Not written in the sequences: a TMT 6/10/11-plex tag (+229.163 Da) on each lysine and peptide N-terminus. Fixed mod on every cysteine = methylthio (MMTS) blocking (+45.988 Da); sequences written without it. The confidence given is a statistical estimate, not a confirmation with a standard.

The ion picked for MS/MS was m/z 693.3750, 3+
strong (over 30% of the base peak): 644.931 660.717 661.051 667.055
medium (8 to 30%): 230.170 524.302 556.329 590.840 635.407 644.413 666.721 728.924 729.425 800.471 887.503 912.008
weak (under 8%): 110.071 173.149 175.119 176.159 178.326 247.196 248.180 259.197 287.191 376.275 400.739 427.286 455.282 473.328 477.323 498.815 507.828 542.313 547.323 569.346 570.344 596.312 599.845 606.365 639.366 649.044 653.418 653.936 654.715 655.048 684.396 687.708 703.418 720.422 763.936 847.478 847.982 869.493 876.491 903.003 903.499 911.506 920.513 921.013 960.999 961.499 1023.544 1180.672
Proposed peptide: GPAS(ph)PKDSPPETK - 95%; alternatively GPASPKDS(ph)PPETK - 5%
Mods: phosphorylation on S4; Monoisotopic mass: 2077.1065 Da; Bond coverage: 9 of 12; From protein: Myopalladin (Mypn, Q5DTJ9); Species: Mus musculus; Residues whose order the peaks leave open: P2-A3, P5-D7
Fragment matches under the best match: 376.275 (y1) | 477.323 (y2) | 606.365 (y3) | 703.418 (y4) | 800.471 (y5) | 400.739 (y5++) | 887.503 (y6) | 728.924 (y9++) | 287.191 (b1) | 455.282 (b3) | 596.312 (b7++) | 869.493 (y6-H2O) | 847.478 (y12-H3PO4++) | 524.302 (b4-H3PO4) | 547.323 (b7-H3PO4++) | 1180.672 (b8-H3PO4) | 590.840 (b8-H3PO4++) | 639.366 (b9-H3PO4++) | 259.197 (a1) | 427.286 (a3) | 660.717 (prec-H3PO4+++) | 570.344 (internal PKD) | 230.170 (whole tag) | 729.425 (y9++ iso1) | 847.982 (y12-H3PO4++ iso1)

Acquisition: In terms of species, the sample is from Mus musculus. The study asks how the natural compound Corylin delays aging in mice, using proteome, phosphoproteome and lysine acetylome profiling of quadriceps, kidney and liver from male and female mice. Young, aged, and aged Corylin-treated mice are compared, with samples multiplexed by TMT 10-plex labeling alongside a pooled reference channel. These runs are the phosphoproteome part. Conditions of this sample: strain: C57BL/6J; material: quadriceps muscle; extract: TiO2 phosphopeptide enrichment (acetyl-lysine flow-through); sex: female; mixed groups: young, aged, aged + Corylin, pooled reference. Digestion was done with trypsin. Instrument used: Orbitrap Fusion Lumos.